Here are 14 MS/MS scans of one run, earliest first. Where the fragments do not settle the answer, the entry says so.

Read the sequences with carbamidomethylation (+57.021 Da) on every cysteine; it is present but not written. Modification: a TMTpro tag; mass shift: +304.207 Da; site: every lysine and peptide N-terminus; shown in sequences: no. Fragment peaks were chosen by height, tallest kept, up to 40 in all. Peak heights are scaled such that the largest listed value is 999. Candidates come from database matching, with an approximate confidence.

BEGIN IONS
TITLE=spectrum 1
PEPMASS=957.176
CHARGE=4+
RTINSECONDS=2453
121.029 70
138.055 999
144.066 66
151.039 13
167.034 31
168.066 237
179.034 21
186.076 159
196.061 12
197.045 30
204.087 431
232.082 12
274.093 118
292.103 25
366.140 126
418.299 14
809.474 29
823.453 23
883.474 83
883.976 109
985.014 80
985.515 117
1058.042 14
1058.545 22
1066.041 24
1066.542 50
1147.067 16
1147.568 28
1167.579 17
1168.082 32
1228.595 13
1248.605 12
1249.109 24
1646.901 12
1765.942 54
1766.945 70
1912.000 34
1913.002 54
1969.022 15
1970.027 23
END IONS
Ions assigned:
| m/z | ion |
|---|---|
| 418.299 | b1 +L |
| 809.474 | b4 +YLD |
| 138.055 | ox HexNAc fragment |
| 144.066 | ox HexNAc fragment |
| 168.066 | ox HexNAc-2H2O |
| 186.076 | ox HexNAc-H2O |
| 204.087 | ox HexNAc |
| 274.093 | ox NeuAc-H2O |
| 292.103 | ox NeuAc |
| 366.140 | ox HexHexNAc |
| 883.474 | Y1^2+ |
| 985.014 | Y2^2+ |
| 1058.042 | Y2+Fuc^2+ |
| 1066.041 | Y3^2+ |
| 1147.067 | Y4^2+ |
| 1765.942 | Y1 |
| 1912.000 | Y1+Fuc |
| 1969.022 | Y2 |
| 883.976 | Y1^2+ isotope |
| 985.515 | Y2^2+ isotope |
| 1058.545 | Y2+Fuc^2+ isotope |
| 1066.542 | Y3^2+ isotope |
| 1147.568 | Y4^2+ isotope |
| 1766.945 | Y1 isotope |
| 1913.002 | Y1+Fuc isotope |
| 1970.027 | Y2 isotope |
Top hit: LYLDHNN[Glycan:HexNAc5Hex5Fuc1NeuAc1]LTR
Probability correct: 90%
Not ruled out: none close
Modified residues: an N-glycan of composition HexNAc5Hex5Fuc1NeuAc1 on N7
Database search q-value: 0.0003
From protein: Fibromodulin (FMOD, Q06828)
Residues: 160-169

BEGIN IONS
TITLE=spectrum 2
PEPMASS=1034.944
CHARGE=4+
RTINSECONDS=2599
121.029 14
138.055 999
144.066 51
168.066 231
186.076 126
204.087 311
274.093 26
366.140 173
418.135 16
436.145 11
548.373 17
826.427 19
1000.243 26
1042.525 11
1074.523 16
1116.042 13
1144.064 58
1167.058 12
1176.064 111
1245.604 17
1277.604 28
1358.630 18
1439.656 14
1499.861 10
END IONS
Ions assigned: -
Top hit: no reliable match

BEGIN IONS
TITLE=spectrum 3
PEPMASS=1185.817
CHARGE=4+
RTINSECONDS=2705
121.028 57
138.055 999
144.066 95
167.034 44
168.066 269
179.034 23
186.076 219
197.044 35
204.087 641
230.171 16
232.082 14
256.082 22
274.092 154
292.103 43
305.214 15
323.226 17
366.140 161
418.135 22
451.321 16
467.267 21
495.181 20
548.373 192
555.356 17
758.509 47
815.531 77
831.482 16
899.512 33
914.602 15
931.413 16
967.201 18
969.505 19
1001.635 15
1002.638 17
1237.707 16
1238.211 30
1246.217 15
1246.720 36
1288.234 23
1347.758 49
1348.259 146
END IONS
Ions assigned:
| m/z | ion |
|---|---|
| 451.321 | y1 +K |
| 548.373 | y2 +P |
| 758.509 | y4 +PL |
| 815.531 | y5 +G |
| 914.602 | y6 +V |
| 1001.635 | y7 +S |
| 555.356 | b2 +LH |
| 138.055 | ox HexNAc fragment |
| 144.066 | ox HexNAc fragment |
| 168.066 | ox HexNAc-2H2O |
| 186.076 | ox HexNAc-H2O |
| 204.087 | ox HexNAc |
| 274.092 | ox NeuAc-H2O |
| 292.103 | ox NeuAc |
| 366.140 | ox HexHexNAc |
| 1246.217 | Y0^2+ |
| 1347.758 | Y1^2+ |
| 305.214 | whole tag |
| 1002.638 | y7 isotope |
| 1246.720 | Y0^2+ isotope |
| 1348.259 | Y1^2+ isotope |
Top hit: LHINHNNLTESVGPLPK plus an N-glycan near 2247 Da; its composition is open, taking the precursor as the M+2 isotope peak
Probability correct: 90%
Not ruled out: none close

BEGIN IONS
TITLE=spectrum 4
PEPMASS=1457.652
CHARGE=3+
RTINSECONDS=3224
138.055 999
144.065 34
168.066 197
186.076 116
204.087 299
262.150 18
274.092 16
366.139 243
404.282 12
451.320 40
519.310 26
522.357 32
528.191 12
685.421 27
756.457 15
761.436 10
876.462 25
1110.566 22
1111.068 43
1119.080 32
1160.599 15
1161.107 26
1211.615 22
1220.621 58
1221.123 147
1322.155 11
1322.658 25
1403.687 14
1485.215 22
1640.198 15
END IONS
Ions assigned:
| m/z | ion |
|---|---|
| 451.320 | y1 +K |
| 522.357 | y2 +A |
| 685.421 | y3 +Y |
| 756.457 | y4 +A |
| 404.282 | b1 +V |
| 519.310 | b2 +D |
| 761.436 | b4 +LE |
| 876.462 | b5 +D |
| 138.055 | ox HexNAc fragment |
| 144.065 | ox HexNAc fragment |
| 168.066 | ox HexNAc-2H2O |
| 186.076 | ox HexNAc-H2O |
| 204.087 | ox HexNAc |
| 366.139 | ox HexHexNAc |
| 528.191 | ox Hex2HexNAc |
| 1119.080 | Y0^2+ |
| 1220.621 | Y1^2+ |
| 1322.155 | Y2^2+ |
| 1221.123 | Y1^2+ isotope |
| 1322.658 | Y2^2+ isotope |
Top hit: VDLEDFENNTAYAK plus an N-glycan near 2134 Da; its composition is open
Probability correct: 90%
Not ruled out: none close

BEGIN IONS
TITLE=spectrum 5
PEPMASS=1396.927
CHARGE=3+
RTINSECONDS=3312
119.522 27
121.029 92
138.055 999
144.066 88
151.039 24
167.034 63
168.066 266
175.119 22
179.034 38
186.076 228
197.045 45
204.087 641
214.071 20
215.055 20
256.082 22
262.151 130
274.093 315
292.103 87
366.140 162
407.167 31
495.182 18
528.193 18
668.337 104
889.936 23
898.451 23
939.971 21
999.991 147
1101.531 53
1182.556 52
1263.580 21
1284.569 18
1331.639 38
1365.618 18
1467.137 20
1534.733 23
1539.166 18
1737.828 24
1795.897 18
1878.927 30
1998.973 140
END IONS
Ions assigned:
| m/z | ion |
|---|---|
| 175.119 | y1 +R |
| 262.151 | y2 +S |
| 668.337 | y6 |
| 1101.531 | y10 |
| 138.055 | ox HexNAc fragment |
| 144.066 | ox HexNAc fragment |
| 168.066 | ox HexNAc-2H2O |
| 186.076 | ox HexNAc-H2O |
| 204.087 | ox HexNAc |
| 274.093 | ox NeuAc-H2O |
| 292.103 | ox NeuAc |
| 366.140 | ox HexHexNAc |
| 528.193 | ox Hex2HexNAc |
| 898.451 | Y0^2+ |
| 999.991 | Y1^2+ |
| 1182.556 | Y3^2+ |
| 1263.580 | Y4^2+ |
| 1795.897 | Y0 |
| 1998.973 | Y1 |
Top hit: FEN[Glycan:HexNAc5Hex4Fuc1NeuAc2]QTGFPPPDSR selected as M+1
Probability correct: 90%
Not ruled out: none close
Modified residues: an N-glycan of composition HexNAc5Hex4Fuc1NeuAc2 on N3
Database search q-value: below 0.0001
From protein: Versican core protein (VCAN, P13611)
Residues: 328-340

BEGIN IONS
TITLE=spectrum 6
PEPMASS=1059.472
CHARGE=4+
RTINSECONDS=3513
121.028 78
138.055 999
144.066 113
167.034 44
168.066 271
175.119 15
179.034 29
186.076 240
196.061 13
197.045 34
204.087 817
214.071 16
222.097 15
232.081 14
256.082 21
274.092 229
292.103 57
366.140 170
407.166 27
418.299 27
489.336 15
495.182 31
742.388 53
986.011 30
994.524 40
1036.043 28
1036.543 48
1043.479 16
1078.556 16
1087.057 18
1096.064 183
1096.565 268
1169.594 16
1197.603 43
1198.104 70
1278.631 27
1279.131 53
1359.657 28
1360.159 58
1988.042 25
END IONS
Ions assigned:
| m/z | ion |
|---|---|
| 175.119 | y1 +R |
| 742.388 | y5 |
| 1043.479 | y8 +GED |
| 418.299 | b1 +L |
| 489.336 | b2 +A |
| 138.055 | ox HexNAc fragment |
| 144.066 | ox HexNAc fragment |
| 168.066 | ox HexNAc-2H2O |
| 186.076 | ox HexNAc-H2O |
| 204.087 | ox HexNAc |
| 274.092 | ox NeuAc-H2O |
| 292.103 | ox NeuAc |
| 366.140 | ox HexHexNAc |
| 994.524 | Y0^2+ |
| 1096.064 | Y1^2+ |
| 1197.603 | Y2^2+ |
| 1278.631 | Y3^2+ |
| 1359.657 | Y4^2+ |
| 1988.042 | Y0 |
| 1096.565 | Y1^2+ isotope |
| 1198.104 | Y2^2+ isotope |
| 1279.131 | Y3^2+ isotope |
| 1360.159 | Y4^2+ isotope |
Top hit: LAN[Glycan:HexNAc5Hex4NeuAc2]LTQGEDQYYLR selected as M+1
Probability correct: 90%
Not ruled out: none close
Modified residues: an N-glycan of composition HexNAc5Hex4NeuAc2 on N3
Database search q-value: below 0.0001
From protein: Clusterin (CLU, P10909)
Residues: 372-385

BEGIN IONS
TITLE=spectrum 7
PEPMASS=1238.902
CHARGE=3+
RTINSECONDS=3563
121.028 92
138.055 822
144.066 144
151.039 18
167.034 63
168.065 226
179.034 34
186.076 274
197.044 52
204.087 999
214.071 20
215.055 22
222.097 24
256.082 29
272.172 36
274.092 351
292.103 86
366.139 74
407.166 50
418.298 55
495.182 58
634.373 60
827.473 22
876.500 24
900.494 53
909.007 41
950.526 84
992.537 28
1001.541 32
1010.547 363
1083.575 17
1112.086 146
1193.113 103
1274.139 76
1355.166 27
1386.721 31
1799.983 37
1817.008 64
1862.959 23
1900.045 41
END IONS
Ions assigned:
| m/z | ion |
|---|---|
| 272.172 | y2 +PR |
| 827.473 | y8 |
| 418.298 | b1 +I |
| 634.373 | b3 +TD |
| 876.500 | b5 +IE |
| 138.055 | ox HexNAc fragment |
| 144.066 | ox HexNAc fragment |
| 168.065 | ox HexNAc-2H2O |
| 186.076 | ox HexNAc-H2O |
| 204.087 | ox HexNAc |
| 274.092 | ox NeuAc-H2O |
| 292.103 | ox NeuAc |
| 366.139 | ox HexHexNAc |
| 909.007 | Y0^2+ |
| 1010.547 | Y1^2+ |
| 1083.575 | Y1+Fuc^2+ |
| 1112.086 | Y2^2+ |
| 1193.113 | Y3^2+ |
| 1274.139 | Y4^2+ |
| 1355.166 | Y5^2+ |
| 1817.008 | Y0 |
Top hit: ITDIEN[Glycan:HexNAc4Hex4Fuc1NeuAc1]GSLANIPR
Probability correct: 90%
Not ruled out: none close
Modified residues: an N-glycan of composition HexNAc4Hex4Fuc1NeuAc1 on N6
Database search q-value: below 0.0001
From protein: Asporin (ASPN, Q9BXN1)
Residues: 277-290

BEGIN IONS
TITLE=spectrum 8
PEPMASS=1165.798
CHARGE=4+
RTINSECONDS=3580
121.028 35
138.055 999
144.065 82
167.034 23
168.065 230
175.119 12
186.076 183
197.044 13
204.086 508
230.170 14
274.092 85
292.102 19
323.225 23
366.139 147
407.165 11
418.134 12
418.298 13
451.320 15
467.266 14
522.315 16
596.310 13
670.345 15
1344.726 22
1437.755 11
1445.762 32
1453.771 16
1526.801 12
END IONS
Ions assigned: -
Top hit: unassigned

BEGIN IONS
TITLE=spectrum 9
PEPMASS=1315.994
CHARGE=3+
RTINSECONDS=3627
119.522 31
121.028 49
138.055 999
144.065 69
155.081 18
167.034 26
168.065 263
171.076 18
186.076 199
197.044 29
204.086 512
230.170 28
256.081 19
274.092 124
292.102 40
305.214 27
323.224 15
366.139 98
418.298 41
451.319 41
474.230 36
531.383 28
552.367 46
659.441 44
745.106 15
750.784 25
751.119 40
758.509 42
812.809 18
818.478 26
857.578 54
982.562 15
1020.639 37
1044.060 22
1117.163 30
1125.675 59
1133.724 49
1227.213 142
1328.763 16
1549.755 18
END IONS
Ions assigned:
| m/z | ion |
|---|---|
| 451.319 | y1 +K |
| 552.367 | y2 +T |
| 418.298 | b1 +L |
| 531.383 | b2 +L |
| 659.441 | b3 +Q |
| 758.509 | b4 +V |
| 857.578 | b5 +V |
| 1020.639 | b6 +Y |
| 1133.724 | b7 +L |
| 138.055 | ox HexNAc fragment |
| 144.065 | ox HexNAc fragment |
| 168.065 | ox HexNAc-2H2O |
| 186.076 | ox HexNAc-H2O |
| 204.086 | ox HexNAc |
| 366.139 | ox HexHexNAc |
| 750.784 | Y0^3+ |
| 818.478 | Y1^3+ |
| 1125.675 | Y0^2+ |
| 1227.213 | Y1^2+ |
| 1328.763 | Y2^2+ |
| 305.214 | whole tag |
| 751.119 | Y0^3+ isotope |
Top hit: LLQVVYLHSNNITK, glycosylated (about 1696 Da of glycan, composition uncertain)
Probability correct: 90%
Not ruled out: none close

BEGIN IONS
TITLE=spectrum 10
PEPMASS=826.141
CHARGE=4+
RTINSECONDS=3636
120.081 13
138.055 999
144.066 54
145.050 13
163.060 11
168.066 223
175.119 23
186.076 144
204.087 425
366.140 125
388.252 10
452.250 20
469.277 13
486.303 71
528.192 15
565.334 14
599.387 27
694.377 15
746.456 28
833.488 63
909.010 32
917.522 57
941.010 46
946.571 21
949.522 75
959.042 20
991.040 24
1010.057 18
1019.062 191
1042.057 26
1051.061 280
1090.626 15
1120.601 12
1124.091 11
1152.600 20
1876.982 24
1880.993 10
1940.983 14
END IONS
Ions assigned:
| m/z | ion |
|---|---|
| 175.119 | y1 +R |
| 486.303 | y4 +PTL |
| 599.387 | y5 +L |
| 746.456 | y6 +F |
| 833.488 | y7 +S |
| 946.571 | y8 +L |
| 1090.626 | y10 +GS |
| 452.250 | b1 +M[Oxidation] |
| 565.334 | b2 +I |
| 694.377 | b3 +E |
| 469.277 | y4-NH3 |
| 138.055 | ox HexNAc fragment |
| 144.066 | ox HexNAc fragment |
| 168.066 | ox HexNAc-2H2O |
| 186.076 | ox HexNAc-H2O |
| 204.087 | ox HexNAc |
| 366.140 | ox HexHexNAc |
| 528.192 | ox Hex2HexNAc |
| 949.522 | Y0^2+ |
| 1051.061 | Y1^2+ |
| 1124.091 | Y1+Fuc^2+ |
| 120.081 | imm(F) |
Top hit: M[Oxidation]IEN[Glycan:HexNAc3Hex4Fuc1]GSLSFLPTLR
Probability correct: 90%
Not ruled out: none close
Modified residues: oxidation on M1 and an N-glycan of composition HexNAc3Hex4Fuc1 on N4
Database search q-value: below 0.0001
From protein: Biglycan (BGN, P21810)
Residues: 267-280

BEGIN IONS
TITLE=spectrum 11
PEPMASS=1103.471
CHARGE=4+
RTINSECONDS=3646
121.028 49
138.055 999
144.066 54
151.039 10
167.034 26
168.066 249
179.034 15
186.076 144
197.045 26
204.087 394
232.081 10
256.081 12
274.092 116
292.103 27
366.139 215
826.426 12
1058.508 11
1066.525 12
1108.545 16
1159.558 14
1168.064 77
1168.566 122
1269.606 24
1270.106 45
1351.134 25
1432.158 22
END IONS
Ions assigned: -
Top hit: no reliable match

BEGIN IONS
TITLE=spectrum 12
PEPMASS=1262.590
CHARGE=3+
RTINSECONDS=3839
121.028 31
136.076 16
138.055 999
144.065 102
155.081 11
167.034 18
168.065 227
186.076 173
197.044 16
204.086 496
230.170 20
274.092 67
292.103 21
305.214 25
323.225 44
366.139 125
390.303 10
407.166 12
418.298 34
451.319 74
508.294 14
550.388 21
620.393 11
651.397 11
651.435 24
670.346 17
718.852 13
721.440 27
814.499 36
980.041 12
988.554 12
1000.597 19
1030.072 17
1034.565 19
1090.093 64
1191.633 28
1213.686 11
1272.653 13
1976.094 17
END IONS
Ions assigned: -
Top hit: unidentified

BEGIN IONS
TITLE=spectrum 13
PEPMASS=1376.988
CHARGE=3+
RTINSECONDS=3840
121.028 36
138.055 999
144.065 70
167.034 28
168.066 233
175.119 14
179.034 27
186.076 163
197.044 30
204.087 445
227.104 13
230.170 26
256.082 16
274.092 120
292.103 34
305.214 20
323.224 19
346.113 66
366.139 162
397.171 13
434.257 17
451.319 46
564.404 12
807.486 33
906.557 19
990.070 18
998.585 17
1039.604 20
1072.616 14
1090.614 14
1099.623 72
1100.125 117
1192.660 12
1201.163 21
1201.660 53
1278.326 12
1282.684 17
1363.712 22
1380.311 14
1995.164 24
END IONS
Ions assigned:
| m/z | ion |
|---|---|
| 451.319 | y1 +K |
| 564.404 | y2 +L |
| 807.486 | y4 +NE |
| 906.557 | y5 +V |
| 434.257 | b1 +E |
| 138.055 | ox HexNAc fragment |
| 144.065 | ox HexNAc fragment |
| 168.066 | ox HexNAc-2H2O |
| 186.076 | ox HexNAc-H2O |
| 204.087 | ox HexNAc |
| 366.139 | ox HexHexNAc |
| 1099.623 | Y1^2+ |
| 1201.163 | Y2^2+ |
| 1995.164 | Y0 |
| 305.214 | whole tag |
| 1100.125 | Y1^2+ isotope |
| 1201.660 | Y2^2+ isotope |
Top hit: EVNDTLLVNELK plus an N-glycan near 2134 Da; its composition is open
Probability correct: 90%
Not ruled out: none close

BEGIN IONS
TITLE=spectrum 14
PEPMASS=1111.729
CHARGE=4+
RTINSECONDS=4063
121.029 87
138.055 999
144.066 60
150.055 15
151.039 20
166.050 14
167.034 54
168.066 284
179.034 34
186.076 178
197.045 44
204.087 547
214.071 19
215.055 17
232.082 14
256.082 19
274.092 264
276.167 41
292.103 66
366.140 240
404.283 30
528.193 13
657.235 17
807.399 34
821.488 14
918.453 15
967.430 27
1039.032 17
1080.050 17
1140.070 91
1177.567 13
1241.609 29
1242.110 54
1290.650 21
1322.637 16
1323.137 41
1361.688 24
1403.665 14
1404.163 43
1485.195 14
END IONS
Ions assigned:
| m/z | ion |
|---|---|
| 276.167 | y2 +TR |
| 404.283 | b1 +V |
| 807.399 | b4 +CQD |
| 967.430 | b5 +C |
| 1177.567 | b7 +PL |
| 1290.650 | b8 +L |
| 1361.688 | b9 +A |
| 138.055 | ox HexNAc fragment |
| 144.066 | ox HexNAc fragment |
| 168.066 | ox HexNAc-2H2O |
| 186.076 | ox HexNAc-H2O |
| 204.087 | ox HexNAc |
| 274.092 | ox NeuAc-H2O |
| 292.103 | ox NeuAc |
| 366.140 | ox HexHexNAc |
| 528.193 | ox Hex2HexNAc |
| 657.235 | ox HexHexNAcNeuAc |
| 1140.070 | Y1^2+ |
| 1241.609 | Y2^2+ |
| 1322.637 | Y3^2+ |
| 1403.665 | Y4^2+ |
| 1242.110 | Y2^2+ isotope |
| 1323.137 | Y3^2+ isotope |
| 1404.163 | Y4^2+ isotope |
Top hit: VCQDCPLLAPLN[Glycan:HexNAc4Hex6NeuAc2]DTR selected as M+1
Probability correct: 90%
Not ruled out: none close
Modified residues: an N-glycan of composition HexNAc4Hex6NeuAc2 on N12
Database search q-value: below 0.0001
From protein: Alpha-2-HS-glycoprotein (AHSG, P02765)
Residues: 145-159

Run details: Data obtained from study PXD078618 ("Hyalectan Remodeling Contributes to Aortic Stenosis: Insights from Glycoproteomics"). The specimen is from Homo sapiens. Glycoproteomic profiling of human aortic valve leaflets to study extracellular matrix and proteoglycan (hyalectan) remodeling in calcific aortic valve disease. Control valves from transplant donors were compared with noncalcified and calcified regions of diseased valves, multiplexed by TMTpro labelling with a pooled reference channel. The sample: material: aortic valve leaflet; extract: guanidine HCl extract, glycopeptide enriched (HILIC-Z); multiplexed groups: control valve, noncalcified and calcified regions of diseased valve, pooled reference. Proteolysis: trypsin. Instrument = Orbitrap Ascend; fragmentation = HCD.